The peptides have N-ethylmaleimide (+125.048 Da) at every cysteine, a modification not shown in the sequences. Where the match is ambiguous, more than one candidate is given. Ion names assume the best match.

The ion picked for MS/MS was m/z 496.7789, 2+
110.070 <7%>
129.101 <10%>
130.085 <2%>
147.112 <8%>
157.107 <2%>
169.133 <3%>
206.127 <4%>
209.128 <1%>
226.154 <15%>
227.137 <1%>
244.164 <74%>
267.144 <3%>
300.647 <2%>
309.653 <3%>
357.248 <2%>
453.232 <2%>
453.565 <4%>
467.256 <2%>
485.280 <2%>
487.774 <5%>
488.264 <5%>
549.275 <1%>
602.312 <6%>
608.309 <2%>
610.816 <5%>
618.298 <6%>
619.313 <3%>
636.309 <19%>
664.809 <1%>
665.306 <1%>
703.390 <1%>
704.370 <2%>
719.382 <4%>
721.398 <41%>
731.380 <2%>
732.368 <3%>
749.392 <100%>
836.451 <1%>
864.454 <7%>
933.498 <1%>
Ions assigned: 749.39 -> b6 | 244.16 -> y2 | 721.40 -> a6 | 636.31 -> b5 | 226.15 -> y2-H2O | 129.10 -> y1-H2O | 147.11 -> y1 | 618.30 -> b5-H2O | 487.77 -> p-H2O^2 | 488.26 -> p-NH3^2 | 309.65 -> b5-H2O^2 | 732.37 -> b6-NH3 | 731.38 -> b6-H2O | 357.25 -> y3 | 608.31 -> a5 | 130.09 -> y1-NH3 | 227.14 -> y2-NH3 | 836.45 -> y7 | 549.28 -> b4
Sequence: RQYTSLPK 65% or RGTYASLPK 35%
More than one peptide fits the precursor and some of the fragments.
Neutral mass: 991.543 Da

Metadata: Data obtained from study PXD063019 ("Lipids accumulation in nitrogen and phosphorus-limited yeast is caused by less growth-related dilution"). Species listed for the study: Yarrowia lipolytica and Rhodotorula toruloides. Conditions of this sample: strain: IFO0880; material: cells; method: label-free data-dependent acquisition, Orbitrap Fusion Lumos. Protease: trypsin. Fragmentation method: HCD.